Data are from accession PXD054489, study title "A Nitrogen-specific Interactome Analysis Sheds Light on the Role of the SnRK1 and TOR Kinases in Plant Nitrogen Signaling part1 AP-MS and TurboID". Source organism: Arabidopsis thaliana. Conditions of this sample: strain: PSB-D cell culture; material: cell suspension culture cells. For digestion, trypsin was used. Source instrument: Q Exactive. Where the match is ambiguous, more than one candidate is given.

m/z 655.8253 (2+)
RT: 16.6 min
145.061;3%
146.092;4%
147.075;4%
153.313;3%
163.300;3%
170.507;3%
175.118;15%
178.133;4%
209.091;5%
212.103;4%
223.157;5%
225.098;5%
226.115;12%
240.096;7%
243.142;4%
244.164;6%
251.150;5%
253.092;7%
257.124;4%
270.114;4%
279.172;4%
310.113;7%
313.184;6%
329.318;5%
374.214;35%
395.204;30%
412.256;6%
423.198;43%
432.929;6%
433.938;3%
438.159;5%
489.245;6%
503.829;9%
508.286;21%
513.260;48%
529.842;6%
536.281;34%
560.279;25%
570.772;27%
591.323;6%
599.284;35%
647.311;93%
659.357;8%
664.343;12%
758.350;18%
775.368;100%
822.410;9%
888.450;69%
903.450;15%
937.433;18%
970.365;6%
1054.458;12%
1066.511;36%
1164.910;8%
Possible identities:
1. IGDHLQSADAQR [very high, 99%]
Formula: C53H87N19O20 | Mass error: -1.1 ppm | Matched intensity: 76% | Cleavages seen: 10 of 11 | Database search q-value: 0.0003 | Observed mass: 1309.636 Da | Residues whose order the peaks leave open: A10-Q11
Fragment annotation:
145.061;3% ?
146.092;4% ?
147.075;4% ?
153.313;3% ?
163.300;3% ?
170.507;3% ?
175.118;15% y1
178.133;4% ?
209.091;5% ?
212.103;4% ?
223.157;5% HL-CO internal
225.098;5% DH-CO internal
226.115;12% ?
240.096;7% ?
243.142;4% ?
244.164;6% ?
251.150;5% HL internal
253.092;7% DH internal
257.124;4% ?
270.114;4% ?
279.172;4% ?
310.113;7% GDH internal
313.184;6% ?
329.318;5% ?
374.214;35% y3
395.204;30% a4
412.256;6% ?
423.198;43% b4
432.929;6% ?
433.938;3% ?
438.159;5% ?
489.245;6% y4
503.829;9% ?
508.286;21% a5
513.260;48% y9^2
529.842;6% ?
536.281;34% b5
560.279;25% y5
570.772;27% y10^2
591.323;6% ?
599.284;35% y11^2
647.311;93% y6
659.357;8% ?
664.343;12% b6
758.350;18% y7-NH3
775.368;100% y7
822.410;9% b8
888.450;69% y8
903.450;15% ?
937.433;18% b9
970.365;6% ?
1054.458;12% ?
1066.511;36% ?
1164.910;8% ?